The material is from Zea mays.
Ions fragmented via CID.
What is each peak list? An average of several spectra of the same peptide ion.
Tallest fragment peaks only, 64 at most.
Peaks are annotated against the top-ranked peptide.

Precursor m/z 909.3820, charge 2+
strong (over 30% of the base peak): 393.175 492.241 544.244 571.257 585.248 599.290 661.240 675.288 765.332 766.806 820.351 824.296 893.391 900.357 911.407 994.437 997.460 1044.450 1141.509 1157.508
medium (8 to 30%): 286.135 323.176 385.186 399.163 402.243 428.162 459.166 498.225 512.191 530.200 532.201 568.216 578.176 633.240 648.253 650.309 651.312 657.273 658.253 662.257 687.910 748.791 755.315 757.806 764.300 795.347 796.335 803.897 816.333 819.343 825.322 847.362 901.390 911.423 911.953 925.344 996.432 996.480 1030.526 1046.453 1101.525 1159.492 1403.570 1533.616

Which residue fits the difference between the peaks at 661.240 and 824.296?
Gap of 163.056 observed, consistent with residue mass 163.063 for tyrosine (Y).

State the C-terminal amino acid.
Lysine [K].

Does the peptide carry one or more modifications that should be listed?
No, none to report.

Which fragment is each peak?
y9 at 994.437; y10 at 1157.508; b6 at 661.240; y13 2+ at 766.806; b7 at 824.296; precursor-H2O 2+ at 900.357; y8 at 893.391; y4 at 492.241; y7 at 765.332; y3 at 393.175; y12 at 1403.570; b3 at 286.135; y14 2+ at 816.333; b5 at 530.200; b8 at 925.344; b5-H2O at 512.191; y13-H2O 2+ at 757.806; y6 at 650.309; a6 at 633.240

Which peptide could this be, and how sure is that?
GEVEDMYTQDGTVDMK
Posterior probability: 99%

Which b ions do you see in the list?
b3, b5, b6, b7 and b8.

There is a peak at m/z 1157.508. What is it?
It is y10 at m/z 1157.508: the last 10 residues (YTQDGTVDMK), charge 1+.

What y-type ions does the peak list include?
y3, y4, y6, y7, y8, y9, y10, y12, y13 and y14.